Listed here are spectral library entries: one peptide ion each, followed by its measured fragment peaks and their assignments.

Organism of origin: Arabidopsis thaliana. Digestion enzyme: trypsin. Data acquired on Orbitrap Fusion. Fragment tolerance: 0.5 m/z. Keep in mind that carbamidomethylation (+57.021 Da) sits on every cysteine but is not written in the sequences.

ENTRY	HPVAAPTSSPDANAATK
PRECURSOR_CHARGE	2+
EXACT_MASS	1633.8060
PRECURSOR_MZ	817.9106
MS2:
809.08 : 100 [prec-H2O++]
719.97 : 60
1159.55 : 46 [y12]
734.76 : 37
772.15 : 24
235.04 : 24 [b2]
799.52 : 20
737.71 : 19
1160.55 : 16 [y12 isotope]
316.29 : 15 [b3-H2O]
800.49 : 15
1302.73 : 13
849.60 : 12
749.78 : 12 [y16++]
930.60 : 11
614.91 : 10
617.26 : 10
552.42 : 10
1136.57 : 9
690.37 : 9 [y7]
945.31 : 9
925.01 : 9
672.68 : 9
502.26 : 9
1400.72 : 8 [y15]
504.41 : 8 [y5]
596.68 : 8
650.26 : 8
334.18 : 7 [b3]
575.28 : 7 [y6]
787.37 : 7 [y8]
390.29 : 7 [y4]
663.13 : 7
1064.44 : 7
1401.85 : 7 [y15 isotope]
982.41 : 7
829.26 : 6
197.28 : 6
1498.74 : 6
129.12 : 6 [y1-H2O]
Confidence in the match: very strong